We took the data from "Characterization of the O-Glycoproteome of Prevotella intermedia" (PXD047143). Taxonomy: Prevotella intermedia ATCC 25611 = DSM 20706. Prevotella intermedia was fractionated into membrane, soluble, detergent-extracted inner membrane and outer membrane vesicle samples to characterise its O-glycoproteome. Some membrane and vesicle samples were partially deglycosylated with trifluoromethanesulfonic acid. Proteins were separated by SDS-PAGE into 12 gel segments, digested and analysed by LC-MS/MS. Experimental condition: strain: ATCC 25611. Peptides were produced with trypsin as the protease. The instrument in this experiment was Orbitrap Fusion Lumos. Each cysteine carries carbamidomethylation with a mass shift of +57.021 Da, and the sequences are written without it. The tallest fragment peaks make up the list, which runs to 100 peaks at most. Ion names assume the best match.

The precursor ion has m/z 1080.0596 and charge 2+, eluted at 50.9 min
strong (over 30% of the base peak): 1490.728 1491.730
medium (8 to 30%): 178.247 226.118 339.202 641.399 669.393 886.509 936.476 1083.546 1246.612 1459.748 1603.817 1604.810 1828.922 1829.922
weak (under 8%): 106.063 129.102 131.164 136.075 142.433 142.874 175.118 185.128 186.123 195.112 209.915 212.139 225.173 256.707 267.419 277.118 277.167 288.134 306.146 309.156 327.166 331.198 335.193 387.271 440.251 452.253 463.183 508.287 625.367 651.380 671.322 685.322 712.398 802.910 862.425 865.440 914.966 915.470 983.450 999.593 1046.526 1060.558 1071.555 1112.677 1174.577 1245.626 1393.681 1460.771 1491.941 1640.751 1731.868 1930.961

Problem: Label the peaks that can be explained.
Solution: 175.12 y1; 508.29 y4; 865.44 y7; 936.48 y8; 1083.55 y9; 1246.61 y10; 1393.68 y11; 1490.73 y12; 1603.82 y13; 1731.87 y14; 1828.92 y15; 914.97 y15^2; 331.20 b3; 669.39 b6; 212.14 b2-H2O; 651.38 b6-H2O; 641.40 a6; 1071.56 prec-NH3^2; 309.16 internal TPQ-H2O; 327.17 internal TPQ; 339.20 internal PQL; 440.25 internal TPQL; 136.08 immonium Y; 1491.73 y12 M+1; 1604.81 y13 M+1; 1829.92 y15 M+1

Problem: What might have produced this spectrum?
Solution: KTTPQLPFYFAVEEYVAR, 99%